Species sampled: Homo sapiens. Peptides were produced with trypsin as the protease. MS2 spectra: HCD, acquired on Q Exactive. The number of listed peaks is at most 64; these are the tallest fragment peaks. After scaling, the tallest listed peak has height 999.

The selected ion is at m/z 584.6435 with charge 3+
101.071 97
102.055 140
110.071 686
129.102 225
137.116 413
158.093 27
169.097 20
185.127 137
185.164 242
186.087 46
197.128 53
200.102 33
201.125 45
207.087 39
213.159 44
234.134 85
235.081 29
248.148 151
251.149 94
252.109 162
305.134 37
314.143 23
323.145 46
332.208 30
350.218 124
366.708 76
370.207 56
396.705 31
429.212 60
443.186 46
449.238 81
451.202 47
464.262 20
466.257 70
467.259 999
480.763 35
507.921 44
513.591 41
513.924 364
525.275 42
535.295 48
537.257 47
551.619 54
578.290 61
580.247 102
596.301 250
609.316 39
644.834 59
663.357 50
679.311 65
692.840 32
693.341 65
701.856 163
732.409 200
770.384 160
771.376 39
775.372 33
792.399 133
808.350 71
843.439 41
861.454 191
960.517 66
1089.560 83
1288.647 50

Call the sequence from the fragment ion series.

The neutral mass of the precursor (m/z 584.6435, 3+) is 1750.909 Da.

y ions, from the C-terminus, starting at water plus a proton (19.018):
y1 185.127: +166.109 = R(+10.01)
y3 370.207: +185.080 = a gap, perhaps A + N, or G + Q
y4 467.259: +97.052 = P
y5 596.301: +129.042 = E
y6 732.409: +136.108 = K(+8.01)
y7 861.454: +129.045 = E
y8 960.517: +99.063 = V
y9 1089.560: +129.043 = E
y11 1288.647: +199.087 = a gap, perhaps A + Q
From the last y ion up to MH+: 463.27 = an unread stretch

We read the b series from the N-terminus, starting from a proton (1.007):
b2 213.159: +212.152 = a gap, perhaps L/I + V
b3 350.218: +137.059 = H
b4 464.262: +114.044 = N
b5 535.295: +71.033 = A
b6 663.357: +128.062 = Q
b7 792.399: +129.042 = E

Partial sequence: <212.152>HNAQEVEK(+8.01)EP<185.080>R(+10.01).

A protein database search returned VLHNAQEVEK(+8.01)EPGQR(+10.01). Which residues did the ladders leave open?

212.152 Da is VL, whose residues add up to 212.152.
185.080 Da is GQ, whose residues add up to 185.080.
The peptide's calculated mass is 1750.908 Da.

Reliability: very high, 99%
Annotated peaks:
| m/z | ion |
|---|---|
| 101.071 | imm. Q |
| 102.055 | imm. E |
| 110.071 | imm. H |
| 158.093 | NA-28 internal |
| 185.127 | y1 |
| 185.164 | a2 |
| 186.087 | NA internal |
| 200.102 | AQ internal |
| 213.159 | b2 |
| 234.134 | y4^2 |
| 251.149 | LH internal |
| 252.109 | HN internal |
| 314.143 | NAQ internal |
| 323.145 | HNA internal |
| 332.208 | b3-18 |
| 350.218 | b3 |
| 366.708 | y6^2 |
| 370.207 | y3 |
| 396.705 | b7^2 |
| 443.186 | NAQE internal |
| 451.202 | HNAQ internal |
| 464.262 | b4 |
| 467.259 | y4 |
| 480.763 | y8^2 |
| 513.924 | y13^3 |
| 535.295 | b5 |
| 551.619 | y14^3 |
| 578.290 | y5-18 |
| 596.301 | y5 |
| 609.316 | y10^2 |
| 644.834 | y11^2 |
| 663.357 | b6 |
| 693.341 | y12-17^2 |
| 701.856 | y12^2 |
| 732.409 | y6 |
| 770.384 | y13^2 |
| 775.372 | b7-17 |
| 792.399 | b7 |
| 843.439 | y7-18 |
| 861.454 | y7 |
| 960.517 | y8 |
| 1089.560 | y9 |
| 1288.647 | y11 |